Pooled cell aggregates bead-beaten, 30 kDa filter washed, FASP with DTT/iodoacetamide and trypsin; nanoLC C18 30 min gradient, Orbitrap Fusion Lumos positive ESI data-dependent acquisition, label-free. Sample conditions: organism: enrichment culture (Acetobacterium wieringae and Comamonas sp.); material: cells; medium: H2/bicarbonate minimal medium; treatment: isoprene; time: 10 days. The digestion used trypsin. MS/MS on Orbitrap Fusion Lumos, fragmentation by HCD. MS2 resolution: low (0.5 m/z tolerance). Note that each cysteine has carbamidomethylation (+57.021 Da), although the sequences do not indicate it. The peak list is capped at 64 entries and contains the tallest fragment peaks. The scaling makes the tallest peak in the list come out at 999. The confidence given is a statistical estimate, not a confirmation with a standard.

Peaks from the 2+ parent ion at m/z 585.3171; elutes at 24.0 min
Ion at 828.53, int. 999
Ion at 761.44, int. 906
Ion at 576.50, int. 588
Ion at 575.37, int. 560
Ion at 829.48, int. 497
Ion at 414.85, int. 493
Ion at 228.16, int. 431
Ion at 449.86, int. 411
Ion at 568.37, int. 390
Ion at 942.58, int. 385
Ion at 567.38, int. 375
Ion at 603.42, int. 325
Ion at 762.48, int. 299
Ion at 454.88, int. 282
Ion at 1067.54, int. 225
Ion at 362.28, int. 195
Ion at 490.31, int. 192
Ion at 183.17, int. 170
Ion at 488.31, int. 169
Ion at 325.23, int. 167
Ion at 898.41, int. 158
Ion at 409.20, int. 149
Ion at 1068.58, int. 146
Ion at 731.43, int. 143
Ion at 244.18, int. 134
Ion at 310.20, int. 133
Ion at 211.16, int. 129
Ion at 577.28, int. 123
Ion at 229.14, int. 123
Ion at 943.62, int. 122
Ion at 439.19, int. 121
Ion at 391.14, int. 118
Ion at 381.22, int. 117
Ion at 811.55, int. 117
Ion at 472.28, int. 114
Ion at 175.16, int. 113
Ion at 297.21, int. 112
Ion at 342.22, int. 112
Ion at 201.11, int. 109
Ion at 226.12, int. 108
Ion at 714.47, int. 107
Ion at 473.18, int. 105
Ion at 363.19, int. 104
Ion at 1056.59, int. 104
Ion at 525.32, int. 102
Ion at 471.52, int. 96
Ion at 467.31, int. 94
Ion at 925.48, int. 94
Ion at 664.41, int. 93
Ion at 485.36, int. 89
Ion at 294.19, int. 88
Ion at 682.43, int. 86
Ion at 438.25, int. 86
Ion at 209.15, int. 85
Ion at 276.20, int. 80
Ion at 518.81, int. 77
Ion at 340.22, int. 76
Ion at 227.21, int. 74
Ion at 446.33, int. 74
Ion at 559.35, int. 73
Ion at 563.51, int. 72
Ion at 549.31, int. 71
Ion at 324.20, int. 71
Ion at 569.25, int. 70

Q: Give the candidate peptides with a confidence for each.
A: LNNPQLQNTK
Est. probability: 0.99

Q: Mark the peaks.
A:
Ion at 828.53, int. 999 [y7]
Ion at 761.44, int. 906 [unassigned]
Ion at 576.50, int. 588 [precursor-H2O++]
Ion at 575.37, int. 560 [unassigned]
Ion at 829.48, int. 497 [y7 isotope]
Ion at 414.85, int. 493 [y7++]
Ion at 228.16, int. 431 [b2]
Ion at 449.86, int. 411 [unassigned]
Ion at 568.37, int. 390 [unassigned]
Ion at 942.58, int. 385 [y8]
Ion at 567.38, int. 375 [b5]
Ion at 603.42, int. 325 [y5]
Ion at 762.48, int. 299 [unassigned]
Ion at 454.88, int. 282 [unassigned]
Ion at 1067.54, int. 225 [unassigned]
Ion at 362.28, int. 195 [y3]
Ion at 490.31, int. 192 [y4]
Ion at 183.17, int. 170 [unassigned]
Ion at 488.31, int. 169 [unassigned]
Ion at 325.23, int. 167 [b3-NH3]
Ion at 898.41, int. 158 [unassigned]
Ion at 409.20, int. 149 [unassigned]
Ion at 1068.58, int. 146 [unassigned]
Ion at 731.43, int. 143 [y6]
Ion at 244.18, int. 134 [unassigned]
Ion at 310.20, int. 133 [unassigned]
Ion at 211.16, int. 129 [b2-NH3]
Ion at 577.28, int. 123 [unassigned]
Ion at 229.14, int. 123 [unassigned]
Ion at 943.62, int. 122 [y8 isotope]
Ion at 439.19, int. 121 [b4]
Ion at 391.14, int. 118 [unassigned]
Ion at 381.22, int. 117 [unassigned]
Ion at 811.55, int. 117 [unassigned]
Ion at 472.28, int. 114 [unassigned]
Ion at 175.16, int. 113 [unassigned]
Ion at 297.21, int. 112 [unassigned]
Ion at 342.22, int. 112 [b3]
Ion at 201.11, int. 109 [unassigned]
Ion at 226.12, int. 108 [unassigned]
Ion at 714.47, int. 107 [y6-NH3]
Ion at 473.18, int. 105 [unassigned]
Ion at 363.19, int. 104 [unassigned]
Ion at 1056.59, int. 104 [y9]
Ion at 525.32, int. 102 [unassigned]
Ion at 471.52, int. 96 [unassigned]
Ion at 467.31, int. 94 [unassigned]
Ion at 925.48, int. 94 [unassigned]
Ion at 664.41, int. 93 [unassigned]
Ion at 485.36, int. 89 [unassigned]
Ion at 294.19, int. 88 [unassigned]
Ion at 682.43, int. 86 [unassigned]
Ion at 438.25, int. 86 [unassigned]
Ion at 209.15, int. 85 [unassigned]
Ion at 276.20, int. 80 [unassigned]
Ion at 518.81, int. 77 [unassigned]
Ion at 340.22, int. 76 [unassigned]
Ion at 227.21, int. 74 [unassigned]
Ion at 446.33, int. 74 [unassigned]
Ion at 559.35, int. 73 [unassigned]
Ion at 563.51, int. 72 [unassigned]
Ion at 549.31, int. 71 [b5-H2O]
Ion at 324.20, int. 71 [b3-H2O]
Ion at 569.25, int. 70 [unassigned]